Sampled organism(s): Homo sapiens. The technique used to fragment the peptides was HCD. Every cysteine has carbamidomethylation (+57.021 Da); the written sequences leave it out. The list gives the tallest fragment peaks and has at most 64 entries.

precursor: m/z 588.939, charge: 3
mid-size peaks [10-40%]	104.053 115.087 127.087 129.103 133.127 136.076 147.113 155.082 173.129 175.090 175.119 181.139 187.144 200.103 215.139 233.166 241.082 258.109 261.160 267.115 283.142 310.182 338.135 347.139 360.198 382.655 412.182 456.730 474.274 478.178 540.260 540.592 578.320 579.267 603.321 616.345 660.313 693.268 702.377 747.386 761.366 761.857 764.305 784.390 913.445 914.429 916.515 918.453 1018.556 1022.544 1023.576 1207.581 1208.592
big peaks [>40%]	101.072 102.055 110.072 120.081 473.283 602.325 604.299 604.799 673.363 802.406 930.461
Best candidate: M(+15.99)AGMASQAAQEAEINAR (0.60); else MAGM(+15.99)ASQAAQEAEINAR (0.40)
The doubt is over which residue is modified.
Source protein: Laminin subunit gamma-1 (LAMC1, P11047) | Residues: 1488-1504
Fragment ions, taking the likeliest candidate: y6+ = 673.363, y7+ = 802.406, y5+ = 602.325, immonium Q = 101.072, y8+ = 930.461, immonium E = 102.055, y4+ = 473.283, b2-CH4SO+ = 155.082, y1+ = 175.119, y3+ = 360.198, y8-NH3+ = 913.445, b8+ = 764.305, b7+ = 693.268, immonium M = 104.053, int GMAS = 347.139, y7-H2O+ = 784.390, b5+ = 478.178, y8-H2O++ = 456.730